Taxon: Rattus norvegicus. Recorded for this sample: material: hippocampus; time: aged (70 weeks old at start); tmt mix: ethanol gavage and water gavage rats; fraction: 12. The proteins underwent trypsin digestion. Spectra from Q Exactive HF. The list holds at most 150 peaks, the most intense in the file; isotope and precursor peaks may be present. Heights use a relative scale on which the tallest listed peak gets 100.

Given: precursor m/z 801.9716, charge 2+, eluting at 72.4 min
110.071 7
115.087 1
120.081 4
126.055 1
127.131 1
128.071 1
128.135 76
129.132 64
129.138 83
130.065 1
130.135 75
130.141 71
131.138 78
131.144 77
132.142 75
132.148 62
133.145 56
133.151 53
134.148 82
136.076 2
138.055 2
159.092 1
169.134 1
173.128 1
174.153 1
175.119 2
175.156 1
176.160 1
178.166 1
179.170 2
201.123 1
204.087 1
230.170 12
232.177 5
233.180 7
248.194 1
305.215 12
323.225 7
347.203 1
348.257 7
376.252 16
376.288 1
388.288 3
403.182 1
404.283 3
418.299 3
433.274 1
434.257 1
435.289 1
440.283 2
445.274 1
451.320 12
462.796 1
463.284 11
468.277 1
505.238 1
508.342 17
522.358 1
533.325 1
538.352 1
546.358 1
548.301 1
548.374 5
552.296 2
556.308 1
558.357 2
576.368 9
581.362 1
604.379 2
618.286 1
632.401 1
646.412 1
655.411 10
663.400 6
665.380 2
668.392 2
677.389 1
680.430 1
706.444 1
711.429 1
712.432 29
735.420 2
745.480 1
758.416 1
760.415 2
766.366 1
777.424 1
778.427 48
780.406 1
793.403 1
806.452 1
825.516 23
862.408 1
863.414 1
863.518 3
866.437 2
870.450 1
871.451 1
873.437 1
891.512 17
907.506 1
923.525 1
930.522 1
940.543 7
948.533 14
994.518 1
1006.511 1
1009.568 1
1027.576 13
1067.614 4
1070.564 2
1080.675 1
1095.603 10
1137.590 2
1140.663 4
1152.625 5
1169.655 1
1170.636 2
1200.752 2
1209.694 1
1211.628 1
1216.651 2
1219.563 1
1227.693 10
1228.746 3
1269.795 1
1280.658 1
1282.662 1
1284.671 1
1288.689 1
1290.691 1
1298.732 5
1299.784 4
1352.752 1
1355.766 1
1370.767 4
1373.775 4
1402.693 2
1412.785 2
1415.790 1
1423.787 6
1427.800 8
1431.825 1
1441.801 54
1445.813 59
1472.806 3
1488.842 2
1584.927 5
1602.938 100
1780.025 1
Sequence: (+304.21)-ASLSDIGFGK(+304.21) (99%)
Monoisotopic mass: 1601.9274 Da; Precursor mass error: +0.8 ppm; Intensity explained: 81%; From protein: Cyclin-dependent kinase 18 (Cdk18, O35832); Residues: 108-117; Taxon: Rattus norvegicus
Ion assignments: [(451.320, "y1+"), (508.342, "y2+"), (655.411, "y3+"), (712.432, "y4+"), (825.516, "y5+"), (940.543, "y6+"), (1027.576, "y7+"), (1140.663, "y8+"), (1227.693, "y9+"), (376.252, "b1+"), (463.284, "b2+"), (576.368, "b3+"), (663.400, "b4+"), (778.427, "b5+"), (891.512, "b6+"), (948.533, "b7+"), (1095.603, "b8+"), (1152.625, "b9+"), (923.525, "y6-NH3+"), (1009.568, "y7-H2O+"), (445.274, "b2-H2O+"), (558.357, "b3-H2O+"), (760.415, "b5-H2O+"), (930.522, "b7-H2O+"), (348.257, "a1+"), (435.289, "a2+"), (548.374, "a3+"), (863.518, "a6+"), (1067.614, "a8+"), (1602.938, "parent+"), (173.128, "int SL-CO"), (201.123, "int SL"), (403.182, "int SLSD"), (120.081, "imm. F"), (305.215, "tag ion"), (127.131, "reporter"), (128.135, "reporter"), (129.132, "reporter"), (129.138, "reporter"), (130.135, "reporter"), (130.141, "reporter"), (131.138, "reporter"), (131.144, "reporter"), (132.142, "reporter"), (132.148, "reporter"), (133.145, "reporter"), (133.151, "reporter"), (134.148, "reporter")]